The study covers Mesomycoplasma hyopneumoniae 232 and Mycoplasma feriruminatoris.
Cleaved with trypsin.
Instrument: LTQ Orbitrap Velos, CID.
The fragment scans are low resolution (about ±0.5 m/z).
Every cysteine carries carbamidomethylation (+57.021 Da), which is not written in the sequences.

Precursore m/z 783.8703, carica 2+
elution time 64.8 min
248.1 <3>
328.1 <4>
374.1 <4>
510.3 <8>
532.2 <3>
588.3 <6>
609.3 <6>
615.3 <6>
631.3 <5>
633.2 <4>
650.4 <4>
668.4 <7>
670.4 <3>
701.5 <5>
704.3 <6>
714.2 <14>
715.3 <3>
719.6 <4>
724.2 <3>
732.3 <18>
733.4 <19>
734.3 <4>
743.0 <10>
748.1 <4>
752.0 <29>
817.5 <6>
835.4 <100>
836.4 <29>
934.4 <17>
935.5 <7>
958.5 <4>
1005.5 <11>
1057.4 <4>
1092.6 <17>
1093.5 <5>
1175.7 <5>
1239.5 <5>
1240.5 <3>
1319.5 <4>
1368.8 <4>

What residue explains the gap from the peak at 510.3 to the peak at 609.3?
It works out to 99.0, which fits valine (V) (residue mass 99.1).

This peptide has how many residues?
Its length is 14 residues.

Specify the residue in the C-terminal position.
Lysine, i.e. K.

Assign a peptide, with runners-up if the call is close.
TPEM(+15.99)SAVPEVFDTK
Estimated confidence: 0.99

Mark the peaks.
y2 at 248.1 | b3 at 328.1 | y4 at 510.3 | y5 at 609.3 | b6-18 at 615.3 | b6 at 633.2 | a7 at 704.3 | b7-18 at 714.2 | b7-18 M+1 at 715.3 | b7 at 732.3 | y13^2 at 733.4 | y7-18 at 817.5 | y7 at 835.4 | y7 M+1 at 836.4 | y8 at 934.4 | y8 M+1 at 935.5 | b9 at 958.5 | y9 at 1005.5 | b10 at 1057.4 | y10 at 1092.6 | y10 M+1 at 1093.5 | y11 at 1239.5 | y11 M+1 at 1240.5 | b12 at 1319.5

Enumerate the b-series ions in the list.
b3, b6, b7, b9, b10 and b12.

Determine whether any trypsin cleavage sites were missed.
No missed cleavages.

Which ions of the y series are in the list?
y2, y4, y5, y7, y8, y9, y10, y11 and y13.

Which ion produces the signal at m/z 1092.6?
m/z 1092.6 = y10; the last 10 residues (SAVPEVFDTK), charge 1+.